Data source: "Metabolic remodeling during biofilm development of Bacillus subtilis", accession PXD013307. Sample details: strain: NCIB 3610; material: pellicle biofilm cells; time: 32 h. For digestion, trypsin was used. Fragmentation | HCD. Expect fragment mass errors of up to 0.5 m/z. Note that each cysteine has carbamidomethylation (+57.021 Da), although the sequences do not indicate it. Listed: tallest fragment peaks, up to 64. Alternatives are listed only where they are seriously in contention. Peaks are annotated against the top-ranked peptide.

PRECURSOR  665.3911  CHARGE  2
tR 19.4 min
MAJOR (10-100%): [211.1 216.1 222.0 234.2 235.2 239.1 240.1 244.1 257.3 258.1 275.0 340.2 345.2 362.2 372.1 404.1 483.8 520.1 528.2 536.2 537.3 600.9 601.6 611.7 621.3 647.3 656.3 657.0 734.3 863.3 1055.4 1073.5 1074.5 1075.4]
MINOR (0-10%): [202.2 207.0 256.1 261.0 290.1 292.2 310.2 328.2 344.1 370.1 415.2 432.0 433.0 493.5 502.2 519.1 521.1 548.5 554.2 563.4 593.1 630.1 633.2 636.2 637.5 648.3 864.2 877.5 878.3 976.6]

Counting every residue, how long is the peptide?
12 residues in total.

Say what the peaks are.
- 216.1: y2-H2O
- 234.2: y2
- 239.1: b2-H2O
- 240.1: b2-NH3
- 257.3: b2
- 344.1: y3-H2O
- 345.2: y3-NH3
- 362.2: y3
- 415.2: y4-H2O
- 502.2: y5-H2O
- 520.1: y5
- 521.1: y5 iso1
- 537.3: y10^2
- 601.6: y11^2
- 633.2: y6
- 656.3: precursor-H2O^2
- 734.3: y7
- 863.3: y8
- 864.2: y8 iso1
- 976.6: y9
- 1073.5: y10
- 1074.5: y10 iso1

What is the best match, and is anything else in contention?
1. KKPLETLSAQSK, confident

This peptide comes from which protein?
Methylthioribose transporter (mtrA, Q797A7), residues 7 to 18.

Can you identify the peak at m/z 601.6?
mz=601.6; ion=y11^2; description=the last 11 residues (KPLETLSAQSK), charge 2+

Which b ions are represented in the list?
b2.